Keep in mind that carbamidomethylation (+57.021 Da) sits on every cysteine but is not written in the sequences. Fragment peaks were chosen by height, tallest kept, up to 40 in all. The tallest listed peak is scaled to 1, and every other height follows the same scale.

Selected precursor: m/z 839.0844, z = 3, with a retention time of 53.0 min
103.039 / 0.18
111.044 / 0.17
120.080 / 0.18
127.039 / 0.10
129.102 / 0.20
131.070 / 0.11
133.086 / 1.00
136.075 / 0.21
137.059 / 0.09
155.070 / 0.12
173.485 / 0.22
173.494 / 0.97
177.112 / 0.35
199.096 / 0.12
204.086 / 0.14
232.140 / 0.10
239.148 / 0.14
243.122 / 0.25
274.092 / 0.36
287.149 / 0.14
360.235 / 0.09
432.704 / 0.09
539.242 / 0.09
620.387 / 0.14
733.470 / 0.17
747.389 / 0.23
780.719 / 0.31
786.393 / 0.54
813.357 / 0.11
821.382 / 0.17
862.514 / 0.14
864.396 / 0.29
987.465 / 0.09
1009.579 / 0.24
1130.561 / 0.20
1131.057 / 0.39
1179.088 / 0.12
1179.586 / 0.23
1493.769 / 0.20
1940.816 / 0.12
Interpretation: ASPPGEFHAQPDNGTFELFIKGR
Confidence: probable
Modifications: none | Elemental formula: C114H167N31O34 | Backbone bonds with an ion: 10 of 22 | Order not fixed by the main ion series: A1-S2, P4-E6, F7-Q10, P11-T15, F19-I20, G22-R23
Fragment matches:
  120.080 imm(F)
  232.140 y2
  360.235 y3
  539.242 b6
  620.387 y5
  733.470 y6
  747.389 y13^2+
  786.393 y21^3+
  862.514 y7
  1009.579 y8
  1130.561 y20^2+
  1131.057 y20^2+ M+1
  1179.088 y21^2+
  1179.586 y21^2+ M+1
  1493.769 y13

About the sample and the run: The proteins had been digested by trypsin. Acquired on Orbitrap Fusion with HCD.